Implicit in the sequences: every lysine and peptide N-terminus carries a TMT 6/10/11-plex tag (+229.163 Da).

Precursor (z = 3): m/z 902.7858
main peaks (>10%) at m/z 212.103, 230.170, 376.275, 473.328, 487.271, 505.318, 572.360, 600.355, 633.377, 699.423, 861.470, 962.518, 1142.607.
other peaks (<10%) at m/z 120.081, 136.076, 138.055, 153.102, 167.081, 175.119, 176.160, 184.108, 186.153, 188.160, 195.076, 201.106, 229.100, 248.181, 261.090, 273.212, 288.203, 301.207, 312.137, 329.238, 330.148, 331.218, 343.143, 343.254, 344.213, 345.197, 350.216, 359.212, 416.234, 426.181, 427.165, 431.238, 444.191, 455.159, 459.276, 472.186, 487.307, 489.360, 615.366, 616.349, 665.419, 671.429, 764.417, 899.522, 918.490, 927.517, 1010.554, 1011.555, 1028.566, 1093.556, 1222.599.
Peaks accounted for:
- 184.108: int. NP-CO
- 201.106: int. PM-CO
- 212.103: int. NP
- 229.100: int. PM
- 230.170: tag ion
- 261.090: int. ME
- 312.137: int. PMT-H2O
- 330.148: int. PMT
- 331.218: a1+
- 343.143: int. PNM
- 359.212: b1+
- 376.275: y1+
- 431.238: y5++
- 444.191: int. PMTN
- 459.276: a2+
- 472.186: int. PNME
- 487.271: b2+
- 487.307: y2-H2O+
- 505.318: y2+
- 572.360: a3+
- 600.355: b3+
- 615.366: y3-H2O+
- 616.349: y3-NH3+
- 633.377: y3+
- 671.429: a4+
- 699.423: b4+
- 764.417: y4+
- 861.470: y5+
- 899.522: a6+
- 927.517: b6+
- 962.518: y6+
- 1010.554: b7-H2O+
- 1011.555: b7-H2O+ M+1
- 1028.566: b7+
- 1093.556: y7+
- 1142.607: b8+
- 1222.599: y8+
ID: EQIVPMTNPNMEMTPMQEK
Reliability: high
PTMs: only the fixed ones
Chemical formula: C109[13C]8H194N26[15N]2O36S4
Calculated monoisotopic mass: 2705.3302 Da
Precursor error: +2.0 ppm
Explained intensity: 84%
Bond coverage: 15 of 18
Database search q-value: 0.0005
Protein: Phosrestin-1 (Arr2, P19107)
Protein positions: 83-101
Species: Drosophila melanogaster
Neutral mass: 2705.336 Da
Order not shown by the fragments: P5-M6, P9-M11

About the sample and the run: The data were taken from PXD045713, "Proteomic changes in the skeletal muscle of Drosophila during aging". The analysed material came from Drosophila melanogaster. Experimental condition: run type: fraction series; strain: w1118; material: thorax (skeletal muscle), male; mixed conditions: age 1 week and 8 weeks; fraction: 14. Protease used: trypsin. MS2 spectra: HCD, acquired on Orbitrap Fusion.